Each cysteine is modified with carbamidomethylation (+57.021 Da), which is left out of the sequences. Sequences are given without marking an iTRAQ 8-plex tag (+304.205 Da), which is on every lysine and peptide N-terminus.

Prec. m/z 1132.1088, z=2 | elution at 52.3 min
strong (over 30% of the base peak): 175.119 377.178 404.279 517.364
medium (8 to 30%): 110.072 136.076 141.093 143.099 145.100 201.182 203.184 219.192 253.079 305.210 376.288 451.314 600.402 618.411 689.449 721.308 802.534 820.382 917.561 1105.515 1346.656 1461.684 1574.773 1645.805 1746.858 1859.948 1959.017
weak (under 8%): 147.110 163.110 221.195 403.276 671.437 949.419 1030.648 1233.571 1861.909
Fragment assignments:
y(1) +R 175.12
y(3) +SD 377.18
y(7) 721.31
y(8) +V 820.38
y(9) +E 949.42
y(11) +GV 1105.52
y(12) +Q 1233.57
y(13) +I 1346.66
y(14) +D 1461.68
y(15) +I 1574.77
y(16) +A 1645.81
y(17) +T 1746.86
y(18) +L 1859.95
b(1) +V 404.28
b(2) +L 517.36
b(3) +T 618.41
b(4) +A 689.45
b(5) +I 802.53
b(6) +D 917.56
b(7) +I 1030.65
b(3)-H2O 600.40
b(4)-H2O 671.44
a(1) 376.29
Proposed peptide: VLTAIDIQGVEVGTADSDR, 0.99
Mods: only the fixed ones
Elemental formula: C89[13C]7H163N26[15N]O35
Calculated monoisotopic mass: 2262.2010 Da
From protein: Dolichyl-diphosphooligosaccharide--protein glycosyltransferase subunit 2 (C7M84_014726, A0A3R7QH39)
Species: Penaeus vannamei

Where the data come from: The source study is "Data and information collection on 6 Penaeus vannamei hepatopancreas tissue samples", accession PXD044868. Species sampled: Penaeus vannamei. Recorded for this sample: material: hepatopancreas; treatment: white spot syndrome virus infection; time: 12 h post infection. The proteins were cleaved with trypsin. Recorded on Q Exactive HF.